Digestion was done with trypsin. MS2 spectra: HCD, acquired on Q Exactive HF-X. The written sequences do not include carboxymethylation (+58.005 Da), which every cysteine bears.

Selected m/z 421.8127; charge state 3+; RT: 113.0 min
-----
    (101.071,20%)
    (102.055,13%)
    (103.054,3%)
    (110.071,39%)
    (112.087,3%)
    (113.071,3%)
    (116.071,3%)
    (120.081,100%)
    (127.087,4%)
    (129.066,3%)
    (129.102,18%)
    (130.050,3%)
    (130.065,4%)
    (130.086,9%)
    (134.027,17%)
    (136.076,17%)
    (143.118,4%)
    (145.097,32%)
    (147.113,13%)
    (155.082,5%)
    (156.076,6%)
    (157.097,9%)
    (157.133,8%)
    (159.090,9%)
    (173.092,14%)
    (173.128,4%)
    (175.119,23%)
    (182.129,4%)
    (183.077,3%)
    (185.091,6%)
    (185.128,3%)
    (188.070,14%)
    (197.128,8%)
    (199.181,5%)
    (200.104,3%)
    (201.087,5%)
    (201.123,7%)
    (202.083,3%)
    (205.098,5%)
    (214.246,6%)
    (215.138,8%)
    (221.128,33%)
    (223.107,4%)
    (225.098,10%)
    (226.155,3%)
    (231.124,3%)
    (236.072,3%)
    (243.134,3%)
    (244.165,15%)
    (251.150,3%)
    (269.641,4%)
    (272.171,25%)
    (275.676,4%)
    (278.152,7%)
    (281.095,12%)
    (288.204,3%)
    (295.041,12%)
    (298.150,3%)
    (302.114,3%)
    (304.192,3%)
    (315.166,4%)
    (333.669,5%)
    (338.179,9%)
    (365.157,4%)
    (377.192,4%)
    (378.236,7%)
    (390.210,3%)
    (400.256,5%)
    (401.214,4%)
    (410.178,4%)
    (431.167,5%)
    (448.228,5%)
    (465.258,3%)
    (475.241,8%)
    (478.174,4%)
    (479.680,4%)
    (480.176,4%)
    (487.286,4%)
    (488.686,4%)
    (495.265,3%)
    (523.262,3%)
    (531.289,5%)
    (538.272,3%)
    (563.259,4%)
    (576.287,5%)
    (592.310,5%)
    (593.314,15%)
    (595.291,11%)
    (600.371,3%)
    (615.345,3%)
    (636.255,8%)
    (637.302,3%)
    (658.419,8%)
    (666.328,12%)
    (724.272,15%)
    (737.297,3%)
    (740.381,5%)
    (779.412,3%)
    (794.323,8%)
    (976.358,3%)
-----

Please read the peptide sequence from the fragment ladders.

Given a precursor m/z of 421.8127 and a charge of 3+, the neutral mass equals 1262.416 Da.

y-ion ladder, read starting at the C-terminus, from H2O plus a proton (19.018):
y1 175.119: +156.101 = R
y2 338.179: +163.060 = Y
y3 475.241: +137.062 = H
y4 636.255: +161.014 = C(+58.01)
y5 737.297: +101.042 = T
y6 794.323: +57.026 = G
MH+ - last y ion: 469.10 = a gap, not read here

Reading, N- to C-terminus: [469.10 Da]GTCHYR (unresolved stretches are given as masses).

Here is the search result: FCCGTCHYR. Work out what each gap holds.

Gap 469.10 -> FC(cm)C(cm) (469.098)
The peptide's calculated mass is 1262.415 Da.

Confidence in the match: 0.99
Matched peaks: 110.071: immonium H | 112.087: immonium R-NH3 | 120.081: immonium F | 136.076: immonium Y | 175.119: y1 | 281.095: a2 | 338.179: y2 | 475.241: y3 | 478.174: y7^2+ | 636.255: y4 | 737.297: y5 | 794.323: y6
Probable second peptide in the scan: KHQALQAEIAGHEPR, charge 4, m/z 421.98; its peaks: 272.171: y2 | 401.214: y3 | 465.258: b4 | 538.272: y4 | 595.291: y5 | 666.328: y6 | 779.412: y7